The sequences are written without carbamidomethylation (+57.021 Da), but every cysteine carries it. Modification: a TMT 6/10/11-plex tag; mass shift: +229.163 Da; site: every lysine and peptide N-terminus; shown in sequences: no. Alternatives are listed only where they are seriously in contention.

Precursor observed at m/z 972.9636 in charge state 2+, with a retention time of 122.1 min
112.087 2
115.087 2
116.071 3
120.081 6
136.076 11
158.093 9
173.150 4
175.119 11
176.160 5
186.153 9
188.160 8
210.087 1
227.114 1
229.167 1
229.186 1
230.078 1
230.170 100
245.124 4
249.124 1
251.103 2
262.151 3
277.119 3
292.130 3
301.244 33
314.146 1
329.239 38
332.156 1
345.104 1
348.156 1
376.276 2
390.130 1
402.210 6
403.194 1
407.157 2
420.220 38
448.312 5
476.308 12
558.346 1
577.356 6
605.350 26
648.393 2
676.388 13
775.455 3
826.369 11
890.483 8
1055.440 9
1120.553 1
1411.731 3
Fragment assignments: imm(R-NH3) 112.087, imm(F) 120.081, imm(Y) 136.076, y(1)-NH3 158.093, y(1) 175.119, internal DGG 230.078, tag ion 230.170, y(2)-NH3 245.124, internal FE-CO 249.124, y(2) 262.151, internal FE 277.119, internal YQ 292.130, a(1) 301.244, b(1) 329.239, y(3)-NH3 332.156, internal DGGD 345.104, internal FEA 348.156, y(4)-H2O 402.210, y(4)-NH3 403.194, internal DYQ 407.157, y(4) 420.220, a(2) 448.312, b(2) 476.308, a(3) 577.356, b(3) 605.350, a(4) 648.393, b(4) 676.388, b(5) 775.455, y(7) 826.369, b(6) 890.483, y(10) 1055.440
Call: VFEAVDGGDYQDASSR
Posterior probability: 99%
PTMs: only the fixed ones; Calculated mass: 1943.9064 Da; Mass error: +3.2 ppm; Bonds covered: 10 of 15; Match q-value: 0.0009; Measured neutral mass: 1943.913 Da

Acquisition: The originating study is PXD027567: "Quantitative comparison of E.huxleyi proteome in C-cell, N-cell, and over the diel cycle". Organism(s): Emiliania huxleyi. The digestion used trypsin. MS instrument: Q Exactive HF | fragmentation: HCD.